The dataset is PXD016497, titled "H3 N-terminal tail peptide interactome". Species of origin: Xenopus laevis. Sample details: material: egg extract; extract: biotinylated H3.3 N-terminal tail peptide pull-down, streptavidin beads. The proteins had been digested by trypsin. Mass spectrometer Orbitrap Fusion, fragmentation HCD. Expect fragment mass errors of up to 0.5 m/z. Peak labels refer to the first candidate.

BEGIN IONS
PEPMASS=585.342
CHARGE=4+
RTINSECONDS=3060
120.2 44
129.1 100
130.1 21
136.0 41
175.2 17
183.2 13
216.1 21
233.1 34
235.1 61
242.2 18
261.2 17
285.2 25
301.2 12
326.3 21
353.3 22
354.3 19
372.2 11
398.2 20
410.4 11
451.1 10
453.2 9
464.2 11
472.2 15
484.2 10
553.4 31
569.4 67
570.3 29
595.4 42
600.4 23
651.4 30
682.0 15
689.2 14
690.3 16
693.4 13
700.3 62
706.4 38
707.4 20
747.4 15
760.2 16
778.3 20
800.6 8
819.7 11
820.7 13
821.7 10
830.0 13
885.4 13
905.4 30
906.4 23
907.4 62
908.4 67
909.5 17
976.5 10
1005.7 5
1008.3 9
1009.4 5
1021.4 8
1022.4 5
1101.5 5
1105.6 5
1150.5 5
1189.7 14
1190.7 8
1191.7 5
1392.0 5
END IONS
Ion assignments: y(5) (569.4) | y(11)(2+) (595.4) | y(6) (706.4) | b(5) (553.4) | y(5) isotope (570.3) | y(5)(2+) (285.2) | y(6) isotope (707.4) | b(2) (242.2) | y(1) (175.2) | y(4) (472.2) | y(11) (1189.7) | y(15)-18(2+) (820.7) | b(16)(2+) (885.4) | y(15)(2+) (830.0) | y(7) (819.7) | y(13)(3+) (464.2) | y(11) isotope (1190.7) | b(7)-18 (800.6) | y(20)(2+) (1105.6) | y(9) (1005.7)
Rank 1: KLPLTQHMSIPSSVIHPVVVR - 99%
Molecular formula: C106H180N30O27S
Monoisotopic mass: 2337.3355 Da
Bonds covered: 12 of 20
Measured neutral mass: 2337.339 Da
Stretches of unproven order: P3-T5, H7-M8, S9-I10, P11-S12, S13-V14